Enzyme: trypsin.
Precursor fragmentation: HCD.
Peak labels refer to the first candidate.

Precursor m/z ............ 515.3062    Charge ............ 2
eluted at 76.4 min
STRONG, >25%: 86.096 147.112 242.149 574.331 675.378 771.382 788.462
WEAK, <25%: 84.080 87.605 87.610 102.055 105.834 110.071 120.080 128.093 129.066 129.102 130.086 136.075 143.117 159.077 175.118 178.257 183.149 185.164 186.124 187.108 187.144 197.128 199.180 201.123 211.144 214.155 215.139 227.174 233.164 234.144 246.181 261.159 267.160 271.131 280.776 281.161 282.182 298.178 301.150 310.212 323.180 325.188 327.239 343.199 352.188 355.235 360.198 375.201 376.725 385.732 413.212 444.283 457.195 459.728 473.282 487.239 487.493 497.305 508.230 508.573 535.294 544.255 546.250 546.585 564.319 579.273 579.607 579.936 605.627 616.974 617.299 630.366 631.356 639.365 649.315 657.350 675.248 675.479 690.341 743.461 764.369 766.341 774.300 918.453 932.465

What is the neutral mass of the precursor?
Multiplying (m/z − 1.00728) by 2 gives a neutral mass of 1028.598 Da.

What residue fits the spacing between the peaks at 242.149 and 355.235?
The interval measures 113.086 and matches leucine or isoleucine (L/I), residue mass 113.084.

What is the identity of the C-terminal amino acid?
Arginine, R.

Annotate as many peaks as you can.
175.118: y(1), 360.198: y(3), 473.282: y(4), 574.331: y(5), 675.378: y(6), 788.462: y(7), 129.066: b(2), 242.149: b(3), 355.235: b(4), 385.732: y(7)-18^2+, 214.155: a(3), 327.239: a(4), 187.144: internal IT-28, 197.128: internal IT-18, 199.180: internal II-28, 215.139: internal IT, 227.174: internal II, 86.096: immonium L/I

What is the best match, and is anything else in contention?
AGIITTLNAR, 0.99
Further peaks fit a co-eluting peptide: LFNIMHEK, 2+, precursor 516.27. Ions: 147.112: y(1), 261.159: b(2), 375.201: b(3), 413.212: y(3), 544.255: y(4), 771.382: y(6), 918.453: y(7)